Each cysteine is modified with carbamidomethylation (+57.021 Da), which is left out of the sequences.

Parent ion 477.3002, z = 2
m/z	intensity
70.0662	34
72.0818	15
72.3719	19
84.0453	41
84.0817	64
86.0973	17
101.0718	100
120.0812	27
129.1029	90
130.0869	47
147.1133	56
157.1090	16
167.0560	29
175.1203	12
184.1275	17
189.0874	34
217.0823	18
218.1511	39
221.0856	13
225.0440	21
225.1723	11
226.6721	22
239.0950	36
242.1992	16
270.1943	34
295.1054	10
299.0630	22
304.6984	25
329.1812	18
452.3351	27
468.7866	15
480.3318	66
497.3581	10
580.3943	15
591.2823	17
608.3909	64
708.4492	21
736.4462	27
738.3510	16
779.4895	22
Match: RIPIQQAK
Probability: 0.99
Modified residues: none | Calculated mass: 952.5818 Da | Error: +4.2 ppm | Explained intensity: 66% | Cleavages seen: 5 of 7 | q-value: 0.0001 | From protein: Protein translocase subunit SecY (secY, Q1Q157) | Organism: Kuenenia stuttgartiensis | Precursor neutral mass: 952.586 Da
Marked peaks:
mz,ion
147.11,y1
218.15,y2
270.19,b2
480.33,b4
608.39,b5
304.70,b5++
736.45,b6
129.10,y1-H2O
130.09,y1-NH3
329.18,y3-NH3
242.20,a2
452.34,a4
580.39,a5
468.79,precursor-NH3++
70.07,imm. P
84.05,imm. Q-NH3
84.08,imm. K-NH3
86.10,imm. L/I
101.07,imm. Q

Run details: Species listed for the study: Candidatus Kuenenia stuttgartensis and Candidatus Brocadia sapporoensis. Recorded for this sample: material: enrichment culture biomass. Peptides were generated by digestion with trypsin. The instrument in this experiment was Q Exactive; ions were fragmented by HCD.